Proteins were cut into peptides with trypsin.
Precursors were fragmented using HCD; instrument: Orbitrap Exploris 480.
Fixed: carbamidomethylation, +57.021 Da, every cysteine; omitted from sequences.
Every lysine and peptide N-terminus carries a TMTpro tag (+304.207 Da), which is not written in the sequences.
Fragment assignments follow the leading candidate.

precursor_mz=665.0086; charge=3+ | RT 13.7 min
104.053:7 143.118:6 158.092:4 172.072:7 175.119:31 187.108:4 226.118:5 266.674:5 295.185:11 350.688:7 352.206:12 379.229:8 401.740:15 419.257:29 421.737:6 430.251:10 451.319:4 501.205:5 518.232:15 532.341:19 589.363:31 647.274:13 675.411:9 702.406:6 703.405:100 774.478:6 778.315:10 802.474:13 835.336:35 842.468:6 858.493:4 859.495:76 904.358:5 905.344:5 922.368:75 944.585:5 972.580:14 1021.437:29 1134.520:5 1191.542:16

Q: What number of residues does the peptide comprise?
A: Number of residues: 16.

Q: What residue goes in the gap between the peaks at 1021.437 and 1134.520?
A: It works out to 113.083, which fits leucine or isoleucine (L/I) (residue mass 113.084).

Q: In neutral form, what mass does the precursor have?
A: Take the m/z, subtract 1.00728, multiply what remains by 3, and you get 1992.004 Da.

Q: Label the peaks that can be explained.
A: 104.053 is imm. M, 158.092 is y_1-NH3, 172.072 is internal-GN, 175.119 is y_1, 187.108 is internal-VS, 419.257 is b_1, 501.205 is y_4-NH3, 518.232 is y_4, 532.341 is b_2, 589.363 is b_3, 647.274 is y_5, 675.411 is a_4, 703.405 is b_4, 774.478 is a_5, 778.315 is y_6, 802.474 is b_5, 835.336 is y_7, 842.468 is b_6-NH3, 859.495 is b_6, 904.358 is y_8-H2O, 905.344 is y_8-NH3, 922.368 is y_8, 944.585 is a_7, 972.580 is b_7, 1021.437 is y_9, 1134.520 is y_10, 1191.542 is y_11

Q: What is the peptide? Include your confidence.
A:
#1 NLGNVGLVSGMENNDR [almost certain]